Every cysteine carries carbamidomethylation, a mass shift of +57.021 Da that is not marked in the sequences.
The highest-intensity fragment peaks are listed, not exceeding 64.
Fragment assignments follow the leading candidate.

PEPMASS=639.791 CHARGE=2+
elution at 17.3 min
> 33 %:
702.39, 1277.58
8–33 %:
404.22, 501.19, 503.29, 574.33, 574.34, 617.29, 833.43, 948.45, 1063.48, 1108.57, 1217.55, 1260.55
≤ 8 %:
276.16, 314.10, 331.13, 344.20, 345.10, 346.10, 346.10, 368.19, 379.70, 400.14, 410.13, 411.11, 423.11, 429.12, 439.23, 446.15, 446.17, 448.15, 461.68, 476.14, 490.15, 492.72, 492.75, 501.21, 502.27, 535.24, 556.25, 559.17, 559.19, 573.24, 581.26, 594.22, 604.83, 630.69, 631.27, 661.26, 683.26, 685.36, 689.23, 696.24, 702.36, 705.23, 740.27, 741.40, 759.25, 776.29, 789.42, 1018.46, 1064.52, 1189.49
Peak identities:
mz,ion
276.16,y2
404.22,y3
503.29,y4
574.33,y5
702.39,y6
833.43,y7
948.45,y8
1063.48,y9
331.13,b3
446.15,b4
776.29,b7
685.36,y6-NH3
314.10,b3-NH3
429.12,b4-NH3
759.25,b7-NH3
631.27,prec-NH3 2+
446.17,int(DMQA)
476.14,int(NDDM)
Interpretation: TNDDMQAVQTR
Est. probability: 99%
Other contenders: none
Modifications: none
Elemental formula: C49H83N17O21S
Bond coverage: 8 of 10
Source protein: Flagellin FljJ (fljJ, P02969)
Location: 21-31
Precursor neutral mass: 1277.567 Da
Order not fixed by the main ion series: T1-N2, T10-R11

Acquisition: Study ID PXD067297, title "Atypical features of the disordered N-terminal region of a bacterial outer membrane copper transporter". Derived from Caulobacter vibrioides NA1000. Conditions of this sample: strain: NA1000; medium: PYE. Peptides were produced with trypsin as the protease. Acquisition was done on timsTOF Pro.